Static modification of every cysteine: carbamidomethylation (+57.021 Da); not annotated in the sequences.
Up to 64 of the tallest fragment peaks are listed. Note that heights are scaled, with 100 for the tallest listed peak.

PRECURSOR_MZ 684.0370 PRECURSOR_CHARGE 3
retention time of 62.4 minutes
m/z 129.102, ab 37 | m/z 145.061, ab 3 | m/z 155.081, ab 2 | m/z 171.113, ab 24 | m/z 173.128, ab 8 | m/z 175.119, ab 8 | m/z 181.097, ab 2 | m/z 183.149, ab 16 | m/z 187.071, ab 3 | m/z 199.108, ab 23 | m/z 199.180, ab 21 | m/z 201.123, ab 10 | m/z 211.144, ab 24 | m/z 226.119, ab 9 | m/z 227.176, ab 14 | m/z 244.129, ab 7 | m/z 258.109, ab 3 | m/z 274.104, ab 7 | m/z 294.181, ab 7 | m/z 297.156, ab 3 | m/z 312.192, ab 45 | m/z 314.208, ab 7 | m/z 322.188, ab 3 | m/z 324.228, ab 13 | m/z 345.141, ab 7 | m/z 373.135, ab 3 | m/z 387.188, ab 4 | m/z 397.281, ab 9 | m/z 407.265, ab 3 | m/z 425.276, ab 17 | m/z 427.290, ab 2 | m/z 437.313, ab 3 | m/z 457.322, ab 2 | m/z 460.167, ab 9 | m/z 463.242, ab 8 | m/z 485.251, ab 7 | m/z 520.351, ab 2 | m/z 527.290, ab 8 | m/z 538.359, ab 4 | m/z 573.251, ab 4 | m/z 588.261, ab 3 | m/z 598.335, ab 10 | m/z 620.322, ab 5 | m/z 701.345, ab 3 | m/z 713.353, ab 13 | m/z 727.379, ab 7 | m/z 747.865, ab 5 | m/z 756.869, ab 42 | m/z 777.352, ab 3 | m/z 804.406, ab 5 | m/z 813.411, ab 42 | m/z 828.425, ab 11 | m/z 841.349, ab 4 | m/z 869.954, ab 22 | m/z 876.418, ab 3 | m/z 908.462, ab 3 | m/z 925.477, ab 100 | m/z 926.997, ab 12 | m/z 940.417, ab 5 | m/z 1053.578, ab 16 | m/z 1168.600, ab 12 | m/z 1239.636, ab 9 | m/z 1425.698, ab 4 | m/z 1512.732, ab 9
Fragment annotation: 175.119 y1 | 322.188 y2 | 485.251 y3 | 598.335 y4 | 727.379 y5 | 828.425 y6 | 925.477 y7 | 463.242 y7 2+ | 1053.578 y8 | 527.290 y8 2+ | 1168.600 y9 | 1239.636 y10 | 620.322 y10 2+ | 1425.698 y12 | 713.353 y12 2+ | 1512.732 y13 | 756.869 y13 2+ | 813.411 y14 2+ | 869.954 y15 2+ | 199.108 b2 | 312.192 b3 | 425.276 b4 | 538.359 b5 | 747.865 y13-H2O 2+ | 804.406 y14-H2O 2+ | 181.097 b2-H2O | 294.181 b3-H2O | 407.265 b4-H2O | 520.351 b5-H2O | 171.113 a2 | 397.281 a4 | 145.061 int. SG | 183.149 int. PL-CO | 187.071 int. GE | 199.180 int. LI-CO | 211.144 int. PL | 227.176 int. LI | 244.129 int. DK | 258.109 int. GEA | 274.104 int. SGE | 324.228 int. PLI | 345.141 int. SGEA | 373.135 int. GEAD | 387.188 int. ISGE | 437.313 int. PLII
Rank 1: TPLIISGEADKPTELYFR, probability 99%
Formula: C94H148N22O29; Error: +5.3 ppm; Matched intensity: 83%; Backbone bonds with an ion: 15 of 17; Species: Dehalobacter restrictus; Measured neutral mass: 2049.089 Da; Stretches of unproven order: T1-P2, G7-E8
Further peaks fit a co-eluting peptide: TVLLVDDAAFM[Oxidation]R, charge 2, m/z 683.86; its peaks: 201.123 b2 | 314.208 b3 | 427.290 b4 | 841.349 y7 | 940.417 y8

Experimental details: The sample derives from Dehalobacter restrictus. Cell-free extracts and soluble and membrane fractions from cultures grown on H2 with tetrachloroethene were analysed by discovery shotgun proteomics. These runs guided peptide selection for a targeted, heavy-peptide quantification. Protease used: trypsin. For these measurements the instrument was Orbitrap Exploris 480 and fragmentation was done by HCD.